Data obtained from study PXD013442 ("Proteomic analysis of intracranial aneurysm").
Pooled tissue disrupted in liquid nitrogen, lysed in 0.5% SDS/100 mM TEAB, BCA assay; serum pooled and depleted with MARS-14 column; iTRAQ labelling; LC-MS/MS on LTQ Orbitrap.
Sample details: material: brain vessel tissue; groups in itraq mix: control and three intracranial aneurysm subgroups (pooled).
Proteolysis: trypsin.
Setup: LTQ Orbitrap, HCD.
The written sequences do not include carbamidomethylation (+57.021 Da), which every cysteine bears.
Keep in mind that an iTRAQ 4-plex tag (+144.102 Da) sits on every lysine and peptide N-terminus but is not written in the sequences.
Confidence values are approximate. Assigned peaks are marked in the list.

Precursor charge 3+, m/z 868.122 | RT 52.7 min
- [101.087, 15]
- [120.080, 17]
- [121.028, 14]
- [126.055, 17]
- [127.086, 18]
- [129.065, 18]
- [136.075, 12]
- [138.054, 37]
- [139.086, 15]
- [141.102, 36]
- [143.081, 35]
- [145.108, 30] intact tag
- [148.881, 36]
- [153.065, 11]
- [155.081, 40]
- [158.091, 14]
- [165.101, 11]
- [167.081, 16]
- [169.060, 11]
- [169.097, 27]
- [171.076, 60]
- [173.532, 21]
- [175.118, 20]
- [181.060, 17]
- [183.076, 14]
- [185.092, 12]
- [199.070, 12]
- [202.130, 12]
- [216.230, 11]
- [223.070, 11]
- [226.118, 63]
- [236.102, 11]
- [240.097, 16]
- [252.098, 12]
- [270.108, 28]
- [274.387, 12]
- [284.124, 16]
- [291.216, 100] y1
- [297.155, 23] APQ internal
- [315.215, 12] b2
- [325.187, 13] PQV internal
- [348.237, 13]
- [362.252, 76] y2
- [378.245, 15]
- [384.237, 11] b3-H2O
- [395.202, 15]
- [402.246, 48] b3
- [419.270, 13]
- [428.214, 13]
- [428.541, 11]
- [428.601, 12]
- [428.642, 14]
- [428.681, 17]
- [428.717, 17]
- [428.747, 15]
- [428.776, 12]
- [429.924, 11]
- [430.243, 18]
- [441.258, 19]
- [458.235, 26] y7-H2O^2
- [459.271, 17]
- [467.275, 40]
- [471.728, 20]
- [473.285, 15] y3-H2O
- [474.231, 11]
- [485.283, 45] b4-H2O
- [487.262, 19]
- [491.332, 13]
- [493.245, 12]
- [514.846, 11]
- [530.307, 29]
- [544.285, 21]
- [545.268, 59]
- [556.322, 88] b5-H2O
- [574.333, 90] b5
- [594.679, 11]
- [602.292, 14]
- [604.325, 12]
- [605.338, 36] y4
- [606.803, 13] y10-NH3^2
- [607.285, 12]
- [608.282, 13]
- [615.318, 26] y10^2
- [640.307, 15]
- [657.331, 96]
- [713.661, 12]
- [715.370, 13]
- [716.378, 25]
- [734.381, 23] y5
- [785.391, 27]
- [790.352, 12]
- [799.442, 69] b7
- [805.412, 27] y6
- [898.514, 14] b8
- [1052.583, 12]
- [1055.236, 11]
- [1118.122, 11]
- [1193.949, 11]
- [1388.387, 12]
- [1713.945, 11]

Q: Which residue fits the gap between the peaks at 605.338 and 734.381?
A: The two peaks differ by 129.043; this matches glutamate (E), residue mass 129.043.

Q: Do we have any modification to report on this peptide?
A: No, none.

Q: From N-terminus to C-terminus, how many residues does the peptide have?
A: The peptide is 23 residues long.

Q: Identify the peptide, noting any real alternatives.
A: LGSTAPQVLSTSSPAQQAENEAK
Confidence: 99%
Next best: nothing close

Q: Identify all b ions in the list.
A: b2, b3, b5, b7 and b8.

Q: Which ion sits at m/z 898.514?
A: The peak at m/z 898.514 comes from b8, that is, the first 8 residues (LGSTAPQV), charge 1+.

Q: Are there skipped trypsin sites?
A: Zero.